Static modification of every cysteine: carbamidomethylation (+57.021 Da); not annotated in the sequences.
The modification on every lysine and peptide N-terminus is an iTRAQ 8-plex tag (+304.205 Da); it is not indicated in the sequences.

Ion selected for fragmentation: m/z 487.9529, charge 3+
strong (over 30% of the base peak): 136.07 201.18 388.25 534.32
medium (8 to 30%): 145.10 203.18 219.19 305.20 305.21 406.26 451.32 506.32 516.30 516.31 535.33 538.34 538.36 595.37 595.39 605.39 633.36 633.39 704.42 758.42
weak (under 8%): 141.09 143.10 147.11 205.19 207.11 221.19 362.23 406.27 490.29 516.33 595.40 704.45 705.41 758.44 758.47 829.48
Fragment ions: 451.32: y1 | 538.34: y2 | 595.37: y3 | 758.44: y4 | 829.48: y5 | 406.26: b1 | 534.32: b2 | 633.39: b3 | 704.42: b4 | 516.31: b2-H2O | 506.32: a2 | 605.39: a3 | 136.07: Y immonium | 305.21: intact tag
Top candidate: TQVAYGSK
Posterior probability: 99%
Modified residues: only the fixed ones; Precursor error: -5.5 ppm; Cleavages seen: 7 of 7; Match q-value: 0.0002; Stretches of unproven order: none

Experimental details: Taxonomy: Arachis hypogaea. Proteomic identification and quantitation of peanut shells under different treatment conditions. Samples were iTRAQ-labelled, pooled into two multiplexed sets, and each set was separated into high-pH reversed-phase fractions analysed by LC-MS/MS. Recorded for this sample: run type: fraction series; material: shell; extract: high-pH reversed-phase peptide fraction; itraq channels: mixed treatment conditions. Proteins were proteolysed with trypsin. Instrument of acquisition: TripleTOF 5600.